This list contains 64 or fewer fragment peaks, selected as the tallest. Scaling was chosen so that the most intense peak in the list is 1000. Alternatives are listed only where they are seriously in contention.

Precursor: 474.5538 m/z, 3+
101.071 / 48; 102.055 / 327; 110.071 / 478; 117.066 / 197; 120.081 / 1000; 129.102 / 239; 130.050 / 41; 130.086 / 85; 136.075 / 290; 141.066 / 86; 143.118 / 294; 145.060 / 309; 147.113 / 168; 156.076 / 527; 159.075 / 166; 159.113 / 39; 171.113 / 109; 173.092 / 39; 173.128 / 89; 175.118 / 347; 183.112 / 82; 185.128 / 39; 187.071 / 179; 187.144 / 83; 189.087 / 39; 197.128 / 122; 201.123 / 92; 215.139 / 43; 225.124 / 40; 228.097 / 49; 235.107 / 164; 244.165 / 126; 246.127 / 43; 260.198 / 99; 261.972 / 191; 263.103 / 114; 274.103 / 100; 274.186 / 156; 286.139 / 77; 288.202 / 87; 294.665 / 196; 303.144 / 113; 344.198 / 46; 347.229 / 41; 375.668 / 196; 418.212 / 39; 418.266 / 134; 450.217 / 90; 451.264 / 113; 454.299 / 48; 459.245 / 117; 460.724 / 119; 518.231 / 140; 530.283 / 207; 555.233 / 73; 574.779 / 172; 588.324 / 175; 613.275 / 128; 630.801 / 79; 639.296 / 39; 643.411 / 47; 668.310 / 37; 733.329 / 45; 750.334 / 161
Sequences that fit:
  SGEIDGIHYFFH, very strong, 99%
Mods: none; Theoretical neutral mass: 1420.6412 Da; Mass error: -1.1 ppm; Backbone bonds with an ion: 9 of 11; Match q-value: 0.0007; Peptide ends: one end was not made by the enzyme
Matched peaks: 156.076 (y1), 303.144 (y2), 450.217 (y3), 613.275 (y4), 750.334 (y5), 375.668 (y5^2), 460.724 (y7^2), 518.231 (y8^2), 574.779 (y9^2), 639.296 (y10^2), 145.060 (b2), 274.103 (b3), 117.066 (a2), 143.118 (int(GI-CO)), 159.075 (int(GE-CO)), 171.113 (int(GI)), 187.071 (int(GE)), 286.139 (int(IDG)), 102.055 (imm. E), 110.071 (imm. H), 120.081 (imm. F), 136.075 (imm. Y)

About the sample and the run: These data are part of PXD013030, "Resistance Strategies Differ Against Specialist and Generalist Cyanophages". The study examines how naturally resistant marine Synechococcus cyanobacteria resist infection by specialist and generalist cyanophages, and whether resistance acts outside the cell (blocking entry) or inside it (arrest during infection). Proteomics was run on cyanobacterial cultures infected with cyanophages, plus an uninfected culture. Sample details: organism: Synechococcus; treatment: cyanophage infection. Peptides were produced with trypsin as the protease. Mass spectrometer: Q Exactive. Fragmentation method: HCD.